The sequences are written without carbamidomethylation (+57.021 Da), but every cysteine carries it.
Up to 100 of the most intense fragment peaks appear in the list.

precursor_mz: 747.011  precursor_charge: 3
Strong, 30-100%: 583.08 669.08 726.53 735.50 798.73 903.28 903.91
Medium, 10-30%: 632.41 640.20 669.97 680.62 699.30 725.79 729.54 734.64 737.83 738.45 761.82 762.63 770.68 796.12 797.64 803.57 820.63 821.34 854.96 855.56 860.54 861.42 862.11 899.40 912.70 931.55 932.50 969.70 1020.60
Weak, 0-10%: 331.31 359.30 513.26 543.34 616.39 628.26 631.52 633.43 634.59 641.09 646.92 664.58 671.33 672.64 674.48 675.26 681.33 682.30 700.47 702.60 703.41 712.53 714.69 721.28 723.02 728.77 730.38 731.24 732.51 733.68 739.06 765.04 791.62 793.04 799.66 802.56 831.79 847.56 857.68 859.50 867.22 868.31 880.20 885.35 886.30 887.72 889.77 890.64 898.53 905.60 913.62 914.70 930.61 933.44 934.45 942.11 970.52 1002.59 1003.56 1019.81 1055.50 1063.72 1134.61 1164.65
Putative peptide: EATNDDAWGPHGQIMQEIAR
Chance of being right: 99%
Modifications: none | Elemental formula: C94H143N29O33S | Calculated mass: 2238.0124 Da | Backbone bonds with an ion: 12 of 19 | Residues the ladder does not order: P10-Q13, I14-M15, Q16-E17, I18-R20
Labelled peaks: 359.30 is y3 | 616.39 is y5 | 628.26 is b6-H2O | 640.20 is y11²⁺ | 646.92 is y17³⁺ | 669.08 is y12²⁺ | 680.62 is y18³⁺ | 699.30 is b7-H2O | 700.47 is b7-H2O+i | 737.83 is b14-H2O²⁺ | 761.82 is y13²⁺ | 797.64 is y14²⁺ | 803.57 is b15-H2O²⁺ | 854.96 is y15²⁺ | 860.54 is y7 | 885.35 is b8-H2O | 903.28 is b8 | 912.70 is y16²⁺ | 969.70 is y17²⁺ | 1055.50 is y19²⁺

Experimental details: The biological material was derived from Magallana gigas. Conditions of this sample: material: gill mitochondria; extract: phosphoprotein-enriched mitochondrial proteins. The digesting enzyme was trypsin. Fragment tolerance: 0.5 m/z.